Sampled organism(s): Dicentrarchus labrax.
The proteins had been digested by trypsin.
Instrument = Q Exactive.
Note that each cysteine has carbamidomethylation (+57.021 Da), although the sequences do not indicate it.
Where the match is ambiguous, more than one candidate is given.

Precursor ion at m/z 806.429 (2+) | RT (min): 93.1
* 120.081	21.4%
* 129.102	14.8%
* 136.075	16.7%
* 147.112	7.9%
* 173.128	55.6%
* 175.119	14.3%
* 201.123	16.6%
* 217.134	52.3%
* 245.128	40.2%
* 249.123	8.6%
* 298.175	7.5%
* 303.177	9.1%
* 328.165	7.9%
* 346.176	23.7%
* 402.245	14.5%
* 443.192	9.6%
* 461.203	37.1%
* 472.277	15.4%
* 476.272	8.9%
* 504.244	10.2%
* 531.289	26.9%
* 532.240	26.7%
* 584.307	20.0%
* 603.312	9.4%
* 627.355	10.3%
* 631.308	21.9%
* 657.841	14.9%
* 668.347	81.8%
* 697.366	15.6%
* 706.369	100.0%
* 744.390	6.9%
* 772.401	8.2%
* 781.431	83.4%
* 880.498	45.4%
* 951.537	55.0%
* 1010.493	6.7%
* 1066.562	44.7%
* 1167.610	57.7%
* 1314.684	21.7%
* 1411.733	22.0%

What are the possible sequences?
SLPFTDAVIHEVQR (prob. 99%)

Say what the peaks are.
120.081  Imm-F
173.128  a2
175.119  y1
201.123  b2
217.134  int PF-CO
245.128  int PF
249.123  int FT
298.175  b3
303.177  y2
328.165  int PFT-H2O
346.176  int PFT
402.245  y3
461.203  int PFTD
476.272  y8²⁺
531.289  y4
532.240  int PFTDA
584.307  y10²⁺
631.308  int PFTDAV
657.841  y11²⁺
668.347  y5
697.366  y12-H2O²⁺
706.369  y12²⁺
781.431  y6
880.498  y7
951.537  y8
1066.562  y9
1167.610  y10
1314.684  y11
1411.733  y12